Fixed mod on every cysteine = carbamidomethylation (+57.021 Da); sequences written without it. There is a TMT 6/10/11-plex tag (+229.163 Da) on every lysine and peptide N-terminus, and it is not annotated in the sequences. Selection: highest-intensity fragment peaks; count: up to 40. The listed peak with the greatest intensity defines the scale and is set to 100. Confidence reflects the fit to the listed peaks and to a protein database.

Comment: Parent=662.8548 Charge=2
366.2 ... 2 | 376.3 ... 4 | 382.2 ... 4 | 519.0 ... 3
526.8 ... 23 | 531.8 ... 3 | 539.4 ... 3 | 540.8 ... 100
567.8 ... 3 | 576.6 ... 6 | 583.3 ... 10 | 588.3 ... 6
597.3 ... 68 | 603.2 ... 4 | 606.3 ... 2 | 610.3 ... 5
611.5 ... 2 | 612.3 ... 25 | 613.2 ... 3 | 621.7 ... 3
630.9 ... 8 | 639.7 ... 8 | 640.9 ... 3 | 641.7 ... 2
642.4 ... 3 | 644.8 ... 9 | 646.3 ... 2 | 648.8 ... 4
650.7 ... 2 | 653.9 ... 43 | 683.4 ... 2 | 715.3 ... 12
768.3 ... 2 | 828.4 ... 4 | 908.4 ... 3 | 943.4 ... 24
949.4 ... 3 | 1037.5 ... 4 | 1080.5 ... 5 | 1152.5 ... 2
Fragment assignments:
* 382.2 = y3
* 610.3 = y5
* 715.3 = b4
* 828.4 = b5
* 943.4 = b6
* 1080.5 = b7
* 540.8 = b7²⁺
* 597.3 = b8²⁺
* 583.3 = b3-NH3
* 653.9 = precursor-H2O²⁺
Peptide candidates:
- NQQDLDHIL (prob. 98%)
Modifications: only the fixed ones
Calculated mass: 1323.6986 Da
Neutral mass: 1323.695 Da
Cleavage: one end was not made by the enzyme

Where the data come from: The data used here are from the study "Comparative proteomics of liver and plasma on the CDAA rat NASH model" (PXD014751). The sample analysed here came from Rattus norvegicus. Sample conditions: strain: Han Wistar (RjHan:WI); time: 12 weeks on diet; diet: CDAA and CSAA animals mixed in one TMT plex. Proteins were digested with trypsin. MS instrument: Orbitrap Fusion Lumos | fragmentation: CID. MS2 resolution: low (0.5 m/z tolerance).